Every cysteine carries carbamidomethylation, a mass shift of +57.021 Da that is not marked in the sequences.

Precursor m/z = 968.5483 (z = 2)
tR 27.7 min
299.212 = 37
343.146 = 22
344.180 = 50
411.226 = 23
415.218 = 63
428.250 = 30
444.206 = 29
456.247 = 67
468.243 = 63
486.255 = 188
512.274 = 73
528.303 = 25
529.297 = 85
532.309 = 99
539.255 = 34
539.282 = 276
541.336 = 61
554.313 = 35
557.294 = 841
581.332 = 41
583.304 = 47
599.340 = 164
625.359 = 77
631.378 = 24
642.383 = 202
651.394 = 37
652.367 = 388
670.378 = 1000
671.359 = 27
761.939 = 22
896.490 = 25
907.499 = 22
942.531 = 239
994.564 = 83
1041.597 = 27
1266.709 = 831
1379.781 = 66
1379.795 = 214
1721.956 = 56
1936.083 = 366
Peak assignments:
532.309,y(5)
631.378,y(6) +V
942.531,y(9) +PDV
1041.597,y(10) +V
1266.709,y(12) +PQ
1379.795,y(13) +L
1721.956,y(17)
344.180,b(3) +TLE
415.218,b(4) +A
486.255,b(5) +A
557.294,b(6) +A
670.378,b(7) +L
994.564,b(10) +PQV
468.243,b(5)-H2O
539.282,b(6)-H2O
652.367,b(7)-H2O
529.297,a(6)
642.383,a(7)
1936.083,precursor
411.226,int. VPDV
512.274,int. PDVVT
Proposed sequence: TLEAAALPQVPDVVTAVNK (confident, 99%)
Mods: none
Molecular formula: C86H146N22O28
Theoretical neutral mass: 1935.0677 Da
Explained intensity: 86%
Cleavages seen: 10 of 18
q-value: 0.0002
Stretches of unproven order: T1-L2, P8-Q9, P11-V13, T15-K19

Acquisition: Proteins were subjected to digestion with trypsin. For these measurements the instrument was timsTOF Pro.